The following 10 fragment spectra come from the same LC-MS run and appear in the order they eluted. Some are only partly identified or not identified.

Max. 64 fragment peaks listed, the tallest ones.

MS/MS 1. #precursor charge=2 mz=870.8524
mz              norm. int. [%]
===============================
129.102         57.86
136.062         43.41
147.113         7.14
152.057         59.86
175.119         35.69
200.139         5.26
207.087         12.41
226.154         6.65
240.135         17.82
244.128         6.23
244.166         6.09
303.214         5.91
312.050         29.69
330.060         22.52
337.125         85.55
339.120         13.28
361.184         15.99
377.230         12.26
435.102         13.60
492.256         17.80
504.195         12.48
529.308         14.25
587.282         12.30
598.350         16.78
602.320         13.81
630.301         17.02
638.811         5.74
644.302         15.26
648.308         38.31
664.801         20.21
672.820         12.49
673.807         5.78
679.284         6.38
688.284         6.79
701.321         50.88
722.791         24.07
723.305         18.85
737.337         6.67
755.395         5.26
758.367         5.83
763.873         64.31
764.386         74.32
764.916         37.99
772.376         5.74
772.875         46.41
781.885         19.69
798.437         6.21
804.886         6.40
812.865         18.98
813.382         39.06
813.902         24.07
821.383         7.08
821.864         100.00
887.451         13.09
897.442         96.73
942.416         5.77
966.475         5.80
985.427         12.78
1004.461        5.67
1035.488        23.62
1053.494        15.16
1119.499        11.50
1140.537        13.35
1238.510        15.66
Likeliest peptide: VVS(ph)HSSS(ph)PVGGPEGER, strong; else VVS(ph)HSS(ph)SPVGGPEGER, very weak
The doubt is over which residue is modified.
Identified fragments, taking the likeliest candidate: 821.864 precursor-H3PO4(2+), 897.442 y9, 701.321 y7, 175.119 y1, 722.791 y14-H3PO4(2+), 492.256 b5-H3PO4, 361.184 y3, 1238.510 y12, 644.302 y6, 1053.494 y11-H3PO4, 1140.537 y12-H3PO4, 587.282 y5, 688.284 y13(2+), 679.284 y13-H2O(2+), 966.475 y10-H3PO4, 942.416 b9-H3PO4

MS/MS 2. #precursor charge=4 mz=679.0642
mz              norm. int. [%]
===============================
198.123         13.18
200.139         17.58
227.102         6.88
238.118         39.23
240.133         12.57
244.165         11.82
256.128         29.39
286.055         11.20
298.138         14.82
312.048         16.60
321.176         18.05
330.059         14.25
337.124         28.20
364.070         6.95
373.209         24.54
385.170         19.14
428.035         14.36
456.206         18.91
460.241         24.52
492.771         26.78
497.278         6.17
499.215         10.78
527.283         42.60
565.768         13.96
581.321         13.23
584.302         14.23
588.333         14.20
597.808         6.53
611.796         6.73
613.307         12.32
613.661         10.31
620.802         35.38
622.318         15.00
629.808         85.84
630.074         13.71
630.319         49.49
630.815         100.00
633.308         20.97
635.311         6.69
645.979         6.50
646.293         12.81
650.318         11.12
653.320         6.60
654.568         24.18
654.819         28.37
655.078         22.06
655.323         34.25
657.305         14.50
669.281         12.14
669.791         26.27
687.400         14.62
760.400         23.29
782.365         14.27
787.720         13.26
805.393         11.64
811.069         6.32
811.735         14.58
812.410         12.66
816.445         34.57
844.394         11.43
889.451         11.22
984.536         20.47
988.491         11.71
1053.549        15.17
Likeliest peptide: no peptide assigned

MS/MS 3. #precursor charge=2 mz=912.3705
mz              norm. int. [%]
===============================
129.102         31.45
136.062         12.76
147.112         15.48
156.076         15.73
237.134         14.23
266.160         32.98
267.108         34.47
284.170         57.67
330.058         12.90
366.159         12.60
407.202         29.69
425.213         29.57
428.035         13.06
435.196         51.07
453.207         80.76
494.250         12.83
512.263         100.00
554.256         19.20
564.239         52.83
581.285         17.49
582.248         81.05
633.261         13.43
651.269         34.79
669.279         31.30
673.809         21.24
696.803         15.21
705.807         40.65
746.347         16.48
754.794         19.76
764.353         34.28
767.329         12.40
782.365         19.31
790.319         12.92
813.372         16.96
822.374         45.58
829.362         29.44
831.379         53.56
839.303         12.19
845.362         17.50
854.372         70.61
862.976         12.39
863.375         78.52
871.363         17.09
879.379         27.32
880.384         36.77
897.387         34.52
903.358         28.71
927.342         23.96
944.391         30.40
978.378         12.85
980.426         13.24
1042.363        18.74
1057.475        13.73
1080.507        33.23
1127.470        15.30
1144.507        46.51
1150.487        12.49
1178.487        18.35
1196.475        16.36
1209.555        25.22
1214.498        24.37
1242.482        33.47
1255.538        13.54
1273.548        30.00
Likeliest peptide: ESVHESIDTM(ox)S(ph)PMHK, very strong
Identified fragments: 512.263 y4, 582.248 b5, 453.207 b4, 863.375 precursor-H3PO4(2+), 284.170 y2, 564.239 b5-H2O, 435.196 b4-H2O, 1144.507 y10-H3PO4, 705.807 y12-H3PO4(2+), 651.269 b6-H2O, 897.387 b8, 267.108 HE internal, 764.353 b7-H2O, 1242.482 y10, 266.160 y2-H2O, 129.102 y1-H2O, 669.279 b6, 944.391 y8-H3PO4, 1273.548 y11-H3PO4, 425.213 a4, 829.362 y7-H3PO4, 903.358 precursor-H2O(2+), 879.379 b8-H2O, 1214.498 b11-H3PO4, 927.342 y7, 754.794 y12(2+), 782.365 b7, 554.256 a5, 1042.363 y8, 1178.487 y10-CH4SO, 581.285 y5-H3PO4, 147.112 y1, 1127.470 b10-H2O, 237.134 VH internal, 1057.475 y9-H3PO4, 980.426 b9-H2O, 790.319 b14-H3PO4(2+), 494.250 y4-H2O, 366.159 PMH internal

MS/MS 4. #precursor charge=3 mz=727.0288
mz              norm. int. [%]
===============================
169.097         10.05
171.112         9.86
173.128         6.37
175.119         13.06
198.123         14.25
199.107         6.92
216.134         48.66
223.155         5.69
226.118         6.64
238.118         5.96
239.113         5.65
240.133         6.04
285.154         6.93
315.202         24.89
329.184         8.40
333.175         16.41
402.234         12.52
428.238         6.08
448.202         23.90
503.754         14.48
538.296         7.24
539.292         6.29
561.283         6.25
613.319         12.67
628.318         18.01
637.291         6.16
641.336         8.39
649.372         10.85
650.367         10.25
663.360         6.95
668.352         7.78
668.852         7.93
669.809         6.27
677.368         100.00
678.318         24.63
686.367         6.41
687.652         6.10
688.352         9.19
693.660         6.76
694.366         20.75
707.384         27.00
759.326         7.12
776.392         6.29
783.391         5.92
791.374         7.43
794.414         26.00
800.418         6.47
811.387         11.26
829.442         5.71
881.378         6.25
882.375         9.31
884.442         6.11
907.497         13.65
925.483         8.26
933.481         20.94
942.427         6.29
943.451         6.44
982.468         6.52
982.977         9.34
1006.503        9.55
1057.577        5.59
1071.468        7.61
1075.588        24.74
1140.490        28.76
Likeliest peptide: SKSQQQLHS(ph)PALSPAHSPAK, strong
Identified fragments: 216.134 b2, 707.384 y7, 794.414 y8, 315.202 y3, 1075.588 y11, 933.481 y18-H3PO4(2+), 694.366 precursor-H3PO4(3+), 503.754 b9-H3PO4(2+), 198.123 b2-H2O, 907.497 y9, 402.234 y4, 1006.503 b9-H3PO4, 982.977 y18(2+) 13C, 641.336 y13-H3PO4(2+), 538.296 y11(2+), 285.154 b3-H2O, 199.107 b2-NH3, 982.468 y18(2+), 800.418 b7, 539.292 y5, 783.391 b7-NH3, 1057.577 y11-H2O

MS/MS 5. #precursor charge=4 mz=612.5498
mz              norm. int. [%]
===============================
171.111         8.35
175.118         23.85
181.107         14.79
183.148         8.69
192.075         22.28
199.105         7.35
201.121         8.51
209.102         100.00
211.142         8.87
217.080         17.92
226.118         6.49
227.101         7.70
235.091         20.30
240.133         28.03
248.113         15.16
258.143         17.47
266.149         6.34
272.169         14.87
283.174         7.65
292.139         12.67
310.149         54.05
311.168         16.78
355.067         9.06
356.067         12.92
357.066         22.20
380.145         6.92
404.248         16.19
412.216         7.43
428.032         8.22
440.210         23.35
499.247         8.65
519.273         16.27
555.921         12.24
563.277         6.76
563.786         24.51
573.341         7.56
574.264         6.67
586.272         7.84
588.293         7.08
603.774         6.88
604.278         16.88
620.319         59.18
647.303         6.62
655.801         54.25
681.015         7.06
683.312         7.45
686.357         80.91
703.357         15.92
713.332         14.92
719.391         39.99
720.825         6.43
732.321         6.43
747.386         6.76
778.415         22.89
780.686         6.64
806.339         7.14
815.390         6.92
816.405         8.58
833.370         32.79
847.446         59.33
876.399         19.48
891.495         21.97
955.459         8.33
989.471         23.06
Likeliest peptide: AHTPQS(ph)PHKHLGTQGAVTDKEK, moderate; else AHTPQSPHKHLGT(ph)QGAVTDKEK, very weak
The doubt is over which residue is modified.
Identified fragments, taking the likeliest candidate: 209.102 b2, 847.446 y8, 620.319 y5, 310.149 b3, 719.391 y6, 258.143 y2-H2O, 604.278 b6-H3PO4, 519.273 y4, 404.248 y3, 181.107 a2, 292.139 b3-H2O

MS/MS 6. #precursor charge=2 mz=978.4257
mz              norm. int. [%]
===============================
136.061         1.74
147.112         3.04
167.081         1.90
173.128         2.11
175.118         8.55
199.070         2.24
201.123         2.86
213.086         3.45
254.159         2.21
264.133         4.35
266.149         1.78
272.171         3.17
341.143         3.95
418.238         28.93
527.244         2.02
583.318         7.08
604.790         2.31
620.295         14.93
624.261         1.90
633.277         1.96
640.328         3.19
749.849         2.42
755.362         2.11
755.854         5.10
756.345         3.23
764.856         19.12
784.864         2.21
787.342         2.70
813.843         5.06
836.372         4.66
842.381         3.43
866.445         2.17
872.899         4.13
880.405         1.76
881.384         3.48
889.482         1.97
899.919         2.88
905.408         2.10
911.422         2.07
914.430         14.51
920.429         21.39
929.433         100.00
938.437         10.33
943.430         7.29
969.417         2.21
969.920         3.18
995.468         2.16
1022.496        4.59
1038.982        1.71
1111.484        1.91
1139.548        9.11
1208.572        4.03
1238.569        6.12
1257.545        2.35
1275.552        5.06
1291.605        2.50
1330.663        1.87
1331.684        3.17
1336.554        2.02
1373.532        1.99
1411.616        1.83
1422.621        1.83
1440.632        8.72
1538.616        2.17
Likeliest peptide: SLEPRPWSS(ph)TDSDGSVR, moderate; else SLEPRPWS(ph)STDSDGSVR, very weak
The doubt is over which residue is modified.
Identified fragments, taking the likeliest candidate: 929.433 precursor-H3PO4(2+), 418.238 y4, 764.856 y14-H3PO4(2+), 620.295 y6, 1440.632 b13-H3PO4, 175.118 y1, 583.318 b5, 1238.569 b11-H3PO4, 1275.552 y12-H3PO4, 813.843 y14(2+), 836.372 y8, 1022.496 b9-H3PO4, 842.381 b16-H3PO4(2+), 969.920 precursor-NH3(2+), 201.123 b2, 969.417 precursor-H2O(2+), 254.159 PR internal, 1538.616 b13, 866.445 b7, 173.128 a2, 1336.554 b11, 1373.532 y12

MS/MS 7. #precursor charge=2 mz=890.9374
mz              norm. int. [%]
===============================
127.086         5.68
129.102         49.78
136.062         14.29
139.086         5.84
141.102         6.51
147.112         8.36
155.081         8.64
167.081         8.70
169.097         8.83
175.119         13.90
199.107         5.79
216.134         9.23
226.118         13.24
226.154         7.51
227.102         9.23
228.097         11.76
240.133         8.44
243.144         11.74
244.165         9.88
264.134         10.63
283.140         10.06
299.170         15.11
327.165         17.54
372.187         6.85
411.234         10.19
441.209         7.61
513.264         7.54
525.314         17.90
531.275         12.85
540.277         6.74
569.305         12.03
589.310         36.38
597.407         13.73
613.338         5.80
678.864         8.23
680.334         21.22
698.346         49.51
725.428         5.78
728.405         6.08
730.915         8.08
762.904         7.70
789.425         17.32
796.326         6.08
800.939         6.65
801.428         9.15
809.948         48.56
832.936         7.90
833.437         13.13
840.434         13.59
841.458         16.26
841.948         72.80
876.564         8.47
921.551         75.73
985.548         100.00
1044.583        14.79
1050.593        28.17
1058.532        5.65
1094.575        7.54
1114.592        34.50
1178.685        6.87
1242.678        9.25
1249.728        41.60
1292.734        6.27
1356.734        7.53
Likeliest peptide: S(ph)ASVNKEPVSLPGIM(ox)R, weak; else SAS(ph)VNKEPVSLPGIM(ox)R, weak
The doubt is over which residue is modified.
Identified fragments, taking the likeliest candidate: 985.548 y9, 921.551 y9-CH4SO, 841.948 precursor-H3PO4(2+), 698.346 b7-H3PO4, 589.310 y5, 1114.592 y10, 1050.593 y10-CH4SO, 525.314 y5-CH4SO, 327.165 b4-H3PO4, 789.425 y7, 175.119 y1, 569.305 b6-H3PO4, 228.097 b3-H3PO4, 243.144 NK internal, 1242.678 y11, 227.102 EP internal, 155.081 PG internal, 678.864 y12(2+), 762.904 y14-H2O(2+), 441.209 b5-H3PO4, 1094.575 b11-H3PO4, 1356.734 y12, 1178.685 y11-CH4SO, 372.187 NKE internal, 1292.734 y12-CH4SO, 796.326 b7, 728.405 y13(2+), 613.338 y11-NH3(2+), 199.107 EP-CO internal, 725.428 y7-CH4SO, 127.086 PG-CO internal

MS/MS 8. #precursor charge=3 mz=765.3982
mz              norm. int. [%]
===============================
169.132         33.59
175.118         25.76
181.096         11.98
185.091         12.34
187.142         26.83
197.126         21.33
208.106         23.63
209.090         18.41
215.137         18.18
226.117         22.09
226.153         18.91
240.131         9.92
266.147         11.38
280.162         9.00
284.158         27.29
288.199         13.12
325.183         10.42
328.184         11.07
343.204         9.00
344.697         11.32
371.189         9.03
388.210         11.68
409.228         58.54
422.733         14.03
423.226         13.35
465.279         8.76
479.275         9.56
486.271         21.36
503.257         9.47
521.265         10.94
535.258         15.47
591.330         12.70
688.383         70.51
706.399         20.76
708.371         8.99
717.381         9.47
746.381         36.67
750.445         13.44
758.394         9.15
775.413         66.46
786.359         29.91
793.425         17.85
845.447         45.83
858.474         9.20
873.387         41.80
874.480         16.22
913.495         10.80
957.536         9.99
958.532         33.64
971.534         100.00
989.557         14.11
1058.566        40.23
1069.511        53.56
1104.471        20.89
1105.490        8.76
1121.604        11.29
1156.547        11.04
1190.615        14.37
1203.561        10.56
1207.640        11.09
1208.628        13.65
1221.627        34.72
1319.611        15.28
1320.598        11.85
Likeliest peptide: QPPKSPQVLYSPVSPLS(ph)PHR, very strong
Identified fragments: 971.534 y9-H3PO4, 688.383 y6-H3PO4, 775.413 y7-H3PO4, 409.228 y3, 1069.511 y9, 845.447 b8-NH3, 873.387 y7, 1058.566 y10-H3PO4, 746.381 b7-NH3, 1221.627 y11-H3PO4, 958.532 b9-NH3, 169.132 PV-CO internal, 786.359 y6, 284.158 SPV internal, 175.118 y1, 208.106 b2-H2O, 226.117 b2, 486.271 y9-H3PO4(2+), 197.126 PV internal, 226.153 PK internal, 209.090 b2-NH3, 874.480 y8-H3PO4, 535.258 y9(2+), 1319.611 y11, 422.733 b8-H2O(2+), 1208.628 b11-NH3, 423.226 b8-NH3(2+), 591.330 y5-H3PO4, 185.091 SP internal, 388.210 y7-H3PO4(2+), 266.147 SPV-H2O internal, 344.697 y6-H3PO4(2+), 1207.640 b11-H2O, 1156.547 y10, 521.265 b5-NH3, 325.183 PQV internal, 957.536 b9-H2O, 479.275 b9-H2O(2+), 371.189 SPVS internal

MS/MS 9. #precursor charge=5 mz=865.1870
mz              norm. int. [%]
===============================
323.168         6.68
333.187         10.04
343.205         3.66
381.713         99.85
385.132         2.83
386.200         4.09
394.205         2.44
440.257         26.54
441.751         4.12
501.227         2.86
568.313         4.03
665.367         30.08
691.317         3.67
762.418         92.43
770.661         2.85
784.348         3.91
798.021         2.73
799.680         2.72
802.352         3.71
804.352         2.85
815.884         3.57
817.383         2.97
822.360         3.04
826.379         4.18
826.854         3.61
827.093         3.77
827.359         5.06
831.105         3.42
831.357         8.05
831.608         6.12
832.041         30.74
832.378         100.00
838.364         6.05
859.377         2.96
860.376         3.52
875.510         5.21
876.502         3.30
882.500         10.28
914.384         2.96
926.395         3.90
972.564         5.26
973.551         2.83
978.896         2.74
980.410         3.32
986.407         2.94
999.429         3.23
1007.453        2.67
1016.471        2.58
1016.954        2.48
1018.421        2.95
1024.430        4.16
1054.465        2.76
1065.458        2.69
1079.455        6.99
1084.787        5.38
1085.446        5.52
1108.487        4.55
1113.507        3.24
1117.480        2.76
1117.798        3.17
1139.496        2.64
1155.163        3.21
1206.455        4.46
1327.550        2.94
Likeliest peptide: EKQDTAESSDDFGSQLRHDYVEDSSEGGLS(ph)PLPPQPPAR, moderate
Identified fragments: 381.713 y7(2+), 762.418 y7, 665.367 y6, 440.257 y4, 333.187 y6(2+), 323.168 PPQ internal, 972.564 y9, 875.510 y8, 1206.455 b11, 386.200 b3, 568.313 y5, 784.348 b7-H2O, 802.352 b7, 343.205 y3, 501.227 b4, 770.661 b20(3+), 394.205 QPPA internal

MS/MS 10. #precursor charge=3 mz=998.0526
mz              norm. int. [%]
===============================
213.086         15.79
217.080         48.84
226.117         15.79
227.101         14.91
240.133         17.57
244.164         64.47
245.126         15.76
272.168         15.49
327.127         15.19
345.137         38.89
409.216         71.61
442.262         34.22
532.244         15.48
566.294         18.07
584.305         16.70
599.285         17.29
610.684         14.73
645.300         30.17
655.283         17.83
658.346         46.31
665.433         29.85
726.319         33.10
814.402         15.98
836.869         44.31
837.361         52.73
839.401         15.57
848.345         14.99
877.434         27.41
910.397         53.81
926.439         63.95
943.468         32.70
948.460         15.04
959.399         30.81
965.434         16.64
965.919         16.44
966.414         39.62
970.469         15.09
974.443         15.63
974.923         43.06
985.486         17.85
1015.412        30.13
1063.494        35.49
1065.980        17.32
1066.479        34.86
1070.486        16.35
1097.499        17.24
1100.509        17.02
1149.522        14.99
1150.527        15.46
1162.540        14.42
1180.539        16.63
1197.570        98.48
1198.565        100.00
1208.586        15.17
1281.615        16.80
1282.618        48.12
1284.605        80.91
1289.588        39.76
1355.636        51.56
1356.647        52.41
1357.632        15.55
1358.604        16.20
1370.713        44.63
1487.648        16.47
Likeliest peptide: SEQSSM(ox)S(ph)IEFGQES(ph)PEHSLAMDFSR, weak; else SEQSS(ph)M(ox)SIEFGQES(ph)PEHSLAMDFSR, very weak; else SEQS(ph)SM(ox)SIEFGQES(ph)PEHSLAMDFSR, very weak
The doubt is over which residue is modified.
Identified fragments, taking the likeliest candidate: 409.216 y3, 926.439 y8, 910.397 y16-H3PO4(2+), 217.080 b2, 836.869 y15-H3PO4(2+), 974.923 y17-H3PO4(2+), 1289.588 y11, 345.137 b3, 1063.494 y9, 726.319 y6, 959.399 y16(2+), 645.300 y11(2+), 655.283 y5, 1487.648 y13-H3PO4, 1358.604 y12-H3PO4, 245.126 y2-NH3, 839.401 y7, 532.244 y9(2+), 327.127 b3-H2O, 848.345 b8-H3PO4

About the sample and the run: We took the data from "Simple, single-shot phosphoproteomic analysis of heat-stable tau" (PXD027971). Species in the dataset: Macaca mulatta and Rattus norvegicus. Peptides were produced with trypsin as the protease. The mass spectrometer was Q Exactive.